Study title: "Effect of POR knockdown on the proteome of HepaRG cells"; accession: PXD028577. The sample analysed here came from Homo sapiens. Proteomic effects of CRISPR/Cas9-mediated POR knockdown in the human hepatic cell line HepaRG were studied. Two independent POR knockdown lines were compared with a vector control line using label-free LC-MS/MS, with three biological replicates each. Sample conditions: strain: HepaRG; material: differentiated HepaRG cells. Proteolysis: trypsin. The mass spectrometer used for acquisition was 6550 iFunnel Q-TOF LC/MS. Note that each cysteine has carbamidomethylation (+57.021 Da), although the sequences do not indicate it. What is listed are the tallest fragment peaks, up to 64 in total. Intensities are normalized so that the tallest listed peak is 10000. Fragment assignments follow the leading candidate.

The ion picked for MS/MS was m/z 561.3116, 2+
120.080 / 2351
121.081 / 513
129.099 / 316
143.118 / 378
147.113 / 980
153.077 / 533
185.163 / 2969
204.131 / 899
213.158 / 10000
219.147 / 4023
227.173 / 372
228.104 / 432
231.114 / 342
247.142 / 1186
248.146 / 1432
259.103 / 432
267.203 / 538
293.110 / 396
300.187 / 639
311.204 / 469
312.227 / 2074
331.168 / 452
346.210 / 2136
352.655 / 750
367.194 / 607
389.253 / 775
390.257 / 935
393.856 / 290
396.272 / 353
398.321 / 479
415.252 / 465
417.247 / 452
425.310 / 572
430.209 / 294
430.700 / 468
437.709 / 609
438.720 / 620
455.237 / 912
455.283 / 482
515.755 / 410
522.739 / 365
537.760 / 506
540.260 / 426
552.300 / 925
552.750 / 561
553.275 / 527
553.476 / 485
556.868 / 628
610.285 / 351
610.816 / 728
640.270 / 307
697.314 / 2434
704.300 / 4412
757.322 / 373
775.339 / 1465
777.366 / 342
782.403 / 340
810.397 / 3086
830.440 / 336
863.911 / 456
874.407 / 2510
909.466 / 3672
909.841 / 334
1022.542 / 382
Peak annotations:
  147.113 y1
  185.163 a2
  204.131 y2
  213.158 b2
  312.227 b3
  367.194 y3
  425.310 b4
  455.237 y8 2+
  552.300 parent-H2O 2+
  610.285 y5
  697.314 y6
  810.397 y7
  909.466 y8
  1022.542 y9
ID: VLVLSQDYGK, 0.99
Modified residues: none
Molecular formula: C51H84N12O16
Explained intensity: 43%
Cleavages seen: 8 of 9
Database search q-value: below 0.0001
Source protein: Spectrin beta chain, non-erythrocytic 1 (SPTBN1, Q01082)
Residues whose order the peaks leave open: Q6-D7